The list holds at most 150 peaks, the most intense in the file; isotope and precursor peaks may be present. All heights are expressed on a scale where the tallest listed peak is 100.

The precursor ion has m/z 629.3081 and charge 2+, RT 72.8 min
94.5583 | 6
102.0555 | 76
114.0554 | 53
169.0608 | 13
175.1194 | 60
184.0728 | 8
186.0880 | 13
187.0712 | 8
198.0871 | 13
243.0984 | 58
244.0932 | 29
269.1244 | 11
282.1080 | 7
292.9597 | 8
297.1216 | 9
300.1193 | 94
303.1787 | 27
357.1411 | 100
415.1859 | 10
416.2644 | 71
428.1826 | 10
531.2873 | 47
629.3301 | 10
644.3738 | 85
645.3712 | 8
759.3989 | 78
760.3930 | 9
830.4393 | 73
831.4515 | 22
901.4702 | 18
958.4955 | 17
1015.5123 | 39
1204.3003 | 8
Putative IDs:
1. (+42.01)-AEGGAADLDIQR, probability 99%
Modified residues: acetylation on the N-terminus | Molecular formula: C51H84N16O21 | Calculated monoisotopic mass: 1256.5997 Da | Error: +1.6 ppm | Intensity explained: 90% | Bond coverage: 11 of 11 | From protein: Ubiquitin carboxyl-terminal hydrolase (USP15, A0ABI7XJW5) | Position in protein: 2-13 | Protein's organism: Felis catus | Precursor neutral mass: 1256.602 Da
Fragment matches: 175.1194 y1, 303.1787 y2, 416.2644 y3, 531.2873 y4, 644.3738 y5, 759.3989 y6, 830.4393 y7, 901.4702 y8, 958.4955 y9, 1015.5123 y10, 114.0554 b1, 243.0984 b2, 300.1193 b3, 357.1411 b4, 428.1826 b5, 282.1080 b3-H2O, 169.0608 internal EG-H2O, 186.0880 internal GGA, 187.0712 internal EG, 244.0932 internal EGG, 415.1859 internal ADLD, 102.0555 E immonium, 645.3712 y5 13C

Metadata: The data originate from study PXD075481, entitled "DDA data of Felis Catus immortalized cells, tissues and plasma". Material from Felis catus was analysed. Recorded for this sample: material: brain tissue; health: healthy. The digesting enzyme was trypsin. Precursors were fragmented using HCD; instrument: Q Exactive HF.